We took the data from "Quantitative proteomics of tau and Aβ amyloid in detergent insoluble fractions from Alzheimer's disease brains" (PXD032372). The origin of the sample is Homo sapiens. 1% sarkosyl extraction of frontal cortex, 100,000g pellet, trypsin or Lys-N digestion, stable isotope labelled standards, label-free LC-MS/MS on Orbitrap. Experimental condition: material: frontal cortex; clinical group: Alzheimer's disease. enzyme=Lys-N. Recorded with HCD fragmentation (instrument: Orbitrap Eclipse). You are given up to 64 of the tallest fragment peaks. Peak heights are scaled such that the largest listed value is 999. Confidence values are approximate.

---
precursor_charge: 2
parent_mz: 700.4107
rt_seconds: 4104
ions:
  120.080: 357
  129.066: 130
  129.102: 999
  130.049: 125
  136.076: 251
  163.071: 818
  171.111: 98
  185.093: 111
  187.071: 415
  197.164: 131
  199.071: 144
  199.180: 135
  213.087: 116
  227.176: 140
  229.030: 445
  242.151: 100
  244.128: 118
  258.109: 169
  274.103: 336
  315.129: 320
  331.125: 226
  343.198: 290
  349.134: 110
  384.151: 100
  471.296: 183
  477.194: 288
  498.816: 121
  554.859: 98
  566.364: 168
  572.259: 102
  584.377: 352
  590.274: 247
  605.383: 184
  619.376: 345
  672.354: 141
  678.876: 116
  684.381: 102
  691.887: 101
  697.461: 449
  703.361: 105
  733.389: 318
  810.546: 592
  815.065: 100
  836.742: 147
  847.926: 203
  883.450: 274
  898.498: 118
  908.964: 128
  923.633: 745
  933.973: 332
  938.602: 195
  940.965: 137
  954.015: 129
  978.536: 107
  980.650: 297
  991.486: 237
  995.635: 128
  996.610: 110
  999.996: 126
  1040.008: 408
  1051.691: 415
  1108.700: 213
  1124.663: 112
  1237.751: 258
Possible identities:
* KDVKLLLLGAGESG, high
Molecular formula: C62H110N16O20
Error: -1.0 ppm
Share of listed intensity explained: 55%
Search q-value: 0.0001
Peak labels:
int GA: 129.07
y2+: 163.07
int LG: 171.11
int GE: 187.07
int LL-CO: 199.18
int LL: 227.18
int LGA: 242.15
b2+: 244.13
int AGE: 258.11
y3-H2O+: 274.10
int GAGE: 315.13
y4-H2O+: 331.13
b3+: 343.20
y4+: 349.13
b4+: 471.30
y6+: 477.19
b11++: 554.86
b5-H2O+: 566.36
y7-H2O+: 572.26
b5+: 584.38
y7+: 590.27
b12++: 619.38
precursor-NH3++: 691.89
b6+: 697.46
y8+: 703.36
b7+: 810.55
b8+: 923.63
b9+: 980.65
b10+: 1051.69
b11+: 1108.70
b12+: 1237.75